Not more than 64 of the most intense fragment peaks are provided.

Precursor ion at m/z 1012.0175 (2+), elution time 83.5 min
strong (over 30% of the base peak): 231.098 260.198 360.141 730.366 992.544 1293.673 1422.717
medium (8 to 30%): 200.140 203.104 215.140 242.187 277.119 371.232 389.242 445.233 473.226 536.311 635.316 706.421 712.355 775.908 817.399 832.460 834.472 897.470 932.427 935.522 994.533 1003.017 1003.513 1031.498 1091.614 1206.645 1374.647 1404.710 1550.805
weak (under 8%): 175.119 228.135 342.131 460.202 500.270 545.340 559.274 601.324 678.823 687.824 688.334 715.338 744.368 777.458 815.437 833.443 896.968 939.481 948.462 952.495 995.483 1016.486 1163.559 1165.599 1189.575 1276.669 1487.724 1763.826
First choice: TEELKESDVGTGAGLFEIK (0.99)
Elemental formula: C88H143N21O33
Mass error: +2.3 ppm
Share of listed intensity explained: 86%
Bonds covered: 16 of 18
Neutral mass: 2022.020 Da
Order not shown by the fragments: T1-E2, I18-K19
Ion assignments: 260.198 is y2, 389.242 is y3, 536.311 is y4, 706.421 is y6, 777.458 is y7, 834.472 is y8, 935.522 is y9, 992.544 is y10, 1091.614 is y11, 1206.645 is y12, 1293.673 is y13, 1422.717 is y14, 1550.805 is y15, 775.908 is y15²⁺, 832.460 is y16²⁺, 896.968 is y17²⁺, 231.098 is b2, 360.141 is b3, 473.226 is b4, 601.324 is b5, 730.366 is b6, 817.399 is b7, 932.427 is b8, 1031.498 is b9, 1189.575 is b11, 1374.647 is b14, 687.824 is b14²⁺, 1487.724 is b15, 744.368 is b15²⁺, 1763.826 is b17, 242.187 is y2-H2O, 371.232 is y3-H2O, 1404.710 is y14-H2O, 952.495 is y18-H2O²⁺, 342.131 is b3-H2O, 712.355 is b6-H2O, 678.823 is b14-H2O²⁺, 203.104 is a2, 445.233 is a4, 1003.017 is prec-H2O²⁺, 1003.513 is prec-NH3²⁺, 277.119 is internal FE, 460.202 is internal KESD, 500.270 is internal EELK, 897.470 is y17²⁺ isotope

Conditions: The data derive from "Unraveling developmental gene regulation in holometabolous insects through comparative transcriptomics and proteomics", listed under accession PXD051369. The sample is from Bombyx mori. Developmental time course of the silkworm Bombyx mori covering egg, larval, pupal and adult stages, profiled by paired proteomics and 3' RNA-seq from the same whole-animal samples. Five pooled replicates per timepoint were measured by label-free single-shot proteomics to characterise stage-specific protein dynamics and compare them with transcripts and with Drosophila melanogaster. Sample conditions: material: whole animal; time: pupa, day 3 post-pupation; stage: pupa. Protease for the digest: trypsin. Instrument: Orbitrap Exploris 480; fragmentation: HCD.